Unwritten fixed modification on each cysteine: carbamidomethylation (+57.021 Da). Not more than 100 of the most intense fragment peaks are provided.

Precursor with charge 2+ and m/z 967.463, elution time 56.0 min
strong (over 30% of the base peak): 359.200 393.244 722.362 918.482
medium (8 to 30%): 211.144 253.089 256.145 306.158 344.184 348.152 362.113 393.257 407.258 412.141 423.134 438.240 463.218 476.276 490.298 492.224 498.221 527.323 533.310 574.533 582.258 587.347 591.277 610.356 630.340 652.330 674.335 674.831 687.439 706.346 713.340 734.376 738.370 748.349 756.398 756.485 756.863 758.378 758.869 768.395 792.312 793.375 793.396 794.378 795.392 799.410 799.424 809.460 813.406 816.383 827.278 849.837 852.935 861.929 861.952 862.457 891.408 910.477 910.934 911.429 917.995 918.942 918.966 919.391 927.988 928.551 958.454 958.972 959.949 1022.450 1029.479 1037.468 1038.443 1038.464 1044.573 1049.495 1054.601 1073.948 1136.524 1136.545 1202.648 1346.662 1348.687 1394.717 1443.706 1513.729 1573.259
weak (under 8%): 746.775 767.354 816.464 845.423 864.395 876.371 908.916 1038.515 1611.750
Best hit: LPLS[+79.9663]PPLVEDSAFEPSR
Confidence in the match: 0.99
Not ruled out: n/a
PTMs: phosphorylation on S4 | Chemical formula: C84H133N20O30P | Calculated mass: 1932.9234 Da | Matched intensity: 36% | Cleavages seen: 9 of 16 | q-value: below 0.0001 | From protein: Molybdopterin synthase catalytic subunit (MOCS2, O96007) | Protein positions: 17-33 | Species: Homo sapiens | Residues the ladder does not order: L3-S4, P6-L7, E9-D10, A12-E14, P15-R17
Explained peaks:
ion	m/z
b(2)	211.14
y(3)	359.20
internal-S[+79.9663]PP	362.11
b(4)-H3PO4	393.24
b(5)-H3PO4	490.30
b(6)-H3PO4	587.35
y(6)	706.35
y(13)-H2O++	713.34
y(13)++	722.36
y(14)-H3PO4++	756.86
y(7)	793.38
y(15)-H3PO4++	813.41
y(16)-H3PO4++	861.93
y(16)++	910.93
prec-H3PO4++	918.48
b(9)-H3PO4	928.55
prec-H2O++	958.45
prec-NH3++	958.97
y(9)	1037.47
y(9) isotope	1038.46
y(10)	1136.52
y(12)	1346.66
y(13)	1443.71

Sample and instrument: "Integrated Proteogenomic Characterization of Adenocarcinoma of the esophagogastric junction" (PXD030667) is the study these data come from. Organism(s): Homo sapiens. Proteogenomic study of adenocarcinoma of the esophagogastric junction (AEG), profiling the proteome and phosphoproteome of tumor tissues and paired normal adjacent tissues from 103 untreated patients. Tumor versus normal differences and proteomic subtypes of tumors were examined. Protease: trypsin. MS instrument: autoflex.